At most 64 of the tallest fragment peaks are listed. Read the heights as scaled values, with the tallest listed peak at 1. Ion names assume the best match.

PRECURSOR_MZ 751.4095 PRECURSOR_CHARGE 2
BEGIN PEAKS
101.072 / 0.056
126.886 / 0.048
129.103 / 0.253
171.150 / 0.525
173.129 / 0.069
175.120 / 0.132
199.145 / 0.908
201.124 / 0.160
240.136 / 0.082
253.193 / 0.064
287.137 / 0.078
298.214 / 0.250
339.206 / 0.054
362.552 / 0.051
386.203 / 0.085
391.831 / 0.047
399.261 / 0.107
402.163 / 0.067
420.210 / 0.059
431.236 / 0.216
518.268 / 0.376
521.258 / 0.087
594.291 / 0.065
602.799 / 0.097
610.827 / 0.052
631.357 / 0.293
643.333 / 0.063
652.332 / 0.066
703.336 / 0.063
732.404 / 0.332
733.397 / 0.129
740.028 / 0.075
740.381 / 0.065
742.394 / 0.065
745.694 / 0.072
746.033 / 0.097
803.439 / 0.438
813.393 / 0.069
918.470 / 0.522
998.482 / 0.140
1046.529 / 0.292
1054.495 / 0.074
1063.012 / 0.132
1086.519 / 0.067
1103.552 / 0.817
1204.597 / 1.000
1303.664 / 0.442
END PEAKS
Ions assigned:
1204.597  y12
199.145  b2
1103.552  y11
171.150  a2
918.470  y9
1303.664  y13
803.439  y8
518.268  y5
732.404  y7
631.357  y6
1046.529  y10
298.214  b3
431.236  y4
201.124  int(VT)
175.120  y1
399.261  b4
602.799  y12++
386.203  int(VTGQ)
287.137  int(TGQ)
173.129  int(VT-CO)
1086.519  y11-NH3
402.163  int(TGQD)
652.332  y13++
594.291  y12-NH3++
742.394  prec-H2O++
643.333  y13-H2O++
101.072  immonium Q
Hits:
* VVVTGQDATLSGAQR [99%]
Modifications: none
Monoisotopic mass: 1500.7896 Da
Error: +9.9 ppm
Matched intensity: 82%
Bonds covered: 11 of 14
Protein: D-xylose-binding periplasmic protein (DEACI_2805, A0A8S0XCH0)
Protein positions: 258-272
Species: Acididesulfobacillus acetoxydans
Neutral mass: 1500.804 Da

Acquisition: The origin of the sample is Acididesulfobacillus acetoxydans. Sample details: strain: DSM 29876; material: cells; medium: anoxic basal medium with glycerol and yeast extract; time: mid-exponential phase; treatment: nitrate as electron acceptor (20 mM nitrate). Protease used: trypsin. Which instrument and fragmentation? Orbitrap Exploris 480 and HCD.